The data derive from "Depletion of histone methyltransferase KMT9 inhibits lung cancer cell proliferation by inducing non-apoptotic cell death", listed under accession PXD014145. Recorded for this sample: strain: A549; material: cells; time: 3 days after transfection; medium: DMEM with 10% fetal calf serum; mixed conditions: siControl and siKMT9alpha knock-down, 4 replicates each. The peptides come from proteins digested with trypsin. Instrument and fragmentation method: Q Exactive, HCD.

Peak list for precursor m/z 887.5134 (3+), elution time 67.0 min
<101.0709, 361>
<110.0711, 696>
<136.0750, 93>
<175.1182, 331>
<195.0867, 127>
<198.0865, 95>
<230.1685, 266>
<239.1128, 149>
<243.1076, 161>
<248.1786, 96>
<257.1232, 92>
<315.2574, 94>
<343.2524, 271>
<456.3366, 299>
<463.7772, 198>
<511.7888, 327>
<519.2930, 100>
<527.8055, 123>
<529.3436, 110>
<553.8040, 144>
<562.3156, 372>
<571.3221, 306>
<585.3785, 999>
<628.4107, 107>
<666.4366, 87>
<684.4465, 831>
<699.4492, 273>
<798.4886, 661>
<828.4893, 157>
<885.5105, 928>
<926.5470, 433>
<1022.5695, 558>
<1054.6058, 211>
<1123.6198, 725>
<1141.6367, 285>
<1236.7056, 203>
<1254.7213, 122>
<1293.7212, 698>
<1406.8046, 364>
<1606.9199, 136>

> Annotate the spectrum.
- y1, 175.12
- y4, 529.34
- y5, 628.41
- y6, 699.45
- y7, 828.49
- y8, 885.51
- y9, 1022.57
- y9++, 511.79
- y10, 1123.62
- y10++, 562.32
- y11, 1236.71
- y12, 1293.72
- y13, 1406.80
- y15, 1606.92
- b1, 343.25
- b2, 456.34
- b3, 585.38
- b4, 684.45
- b5, 798.49
- b6, 926.55
- b7, 1054.61
- b8, 1141.64
- b9, 1254.72
- y10-NH3++, 553.80
- b4-H2O, 666.44
- a1, 315.26
- int(HG), 195.09
- int(TH), 239.11
- int(NQ), 243.11
- int(QQ), 257.12
- imm. Q, 101.07
- imm. H, 110.07
- cleaved tag, 230.17

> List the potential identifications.
(+229.16)-LLEVNQQSLLGLTHGEAVQLLR [0.99]